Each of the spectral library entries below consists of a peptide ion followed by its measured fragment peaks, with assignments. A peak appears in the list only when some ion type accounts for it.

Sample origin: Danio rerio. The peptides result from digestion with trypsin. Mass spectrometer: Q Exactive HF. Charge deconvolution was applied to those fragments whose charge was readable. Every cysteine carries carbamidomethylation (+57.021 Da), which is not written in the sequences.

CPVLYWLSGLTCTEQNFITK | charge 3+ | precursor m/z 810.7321
1) 1241.582 (841) [y10]
2) 1140.529 (809) [y9]
3) 1076.518 (300) [b9]
4) 1058.514 (198) [b9-H2O]
5) 980.499 (999) [y8]
6) 932.463 (421) [b7]
7) 879.456 (587) [y7]
8) 819.384 (719) [b6]
9) 750.417 (300) [y6]
10) 633.305 (460) [b5]
11) 508.315 (208) [y4]
12) 470.243 (248) [b4]
13) 361.244 (260) [y3]
14) 357.159 (347) [b3]
15) 248.162 (611) [y2]
Confidence: 99%